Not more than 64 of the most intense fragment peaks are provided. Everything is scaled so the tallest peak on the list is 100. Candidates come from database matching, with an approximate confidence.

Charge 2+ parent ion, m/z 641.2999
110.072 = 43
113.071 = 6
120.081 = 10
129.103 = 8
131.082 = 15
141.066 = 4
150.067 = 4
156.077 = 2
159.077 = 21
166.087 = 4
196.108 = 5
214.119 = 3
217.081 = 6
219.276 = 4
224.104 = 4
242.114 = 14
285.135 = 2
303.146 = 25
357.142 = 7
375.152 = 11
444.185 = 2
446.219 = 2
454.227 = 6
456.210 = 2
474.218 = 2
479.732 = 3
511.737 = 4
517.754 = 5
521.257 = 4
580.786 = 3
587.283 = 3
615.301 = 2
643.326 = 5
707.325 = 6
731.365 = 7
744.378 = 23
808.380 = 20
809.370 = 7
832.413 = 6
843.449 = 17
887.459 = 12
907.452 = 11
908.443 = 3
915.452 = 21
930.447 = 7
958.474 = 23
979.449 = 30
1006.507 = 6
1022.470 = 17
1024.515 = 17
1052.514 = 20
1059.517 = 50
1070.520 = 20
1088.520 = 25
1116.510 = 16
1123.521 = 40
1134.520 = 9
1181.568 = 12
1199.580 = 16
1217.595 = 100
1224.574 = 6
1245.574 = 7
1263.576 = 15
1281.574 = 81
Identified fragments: 166.087 -> y1, 303.146 -> y2, 707.325 -> y5, 808.380 -> y6, 907.452 -> y7, 454.227 -> y7++, 1022.470 -> y8, 511.737 -> y8++, 1123.521 -> y9, 1224.574 -> y10, 159.077 -> b2, 375.152 -> b4, 474.218 -> b5, 731.365 -> b7, 832.413 -> b8, 979.449 -> b9, 1116.510 -> b10, 285.135 -> y2-H2O, 744.378 -> y6-CH4SO, 843.449 -> y7-CH4SO, 958.474 -> y8-CH4SO, 1059.517 -> y9-CH4SO, 141.066 -> b2-H2O, 242.114 -> b3-H2O, 357.142 -> b4-H2O, 456.210 -> b5-H2O, 915.452 -> b9-CH4SO, 1052.514 -> b10-CH4SO, 131.082 -> a2, 1088.520 -> a10, 110.072 -> immonium H, 120.081 -> immonium F
Match: GTTDVTRTM[+15.9949]HF, 99%
PTMs: oxidation on M9; Calculated mass: 1280.5819 Da; Precursor mass error: +2.6 ppm; Share of listed intensity explained: 57%; Bonds covered: 10 of 10; Species: Homo sapiens; Order taken from the database: none

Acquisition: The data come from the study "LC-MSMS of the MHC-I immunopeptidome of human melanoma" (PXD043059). Origin (species): Homo sapiens. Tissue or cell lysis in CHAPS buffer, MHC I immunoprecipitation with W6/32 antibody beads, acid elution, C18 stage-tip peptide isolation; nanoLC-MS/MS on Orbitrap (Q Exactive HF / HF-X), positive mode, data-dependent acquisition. Digestion: none; peptides measured without protease treatment.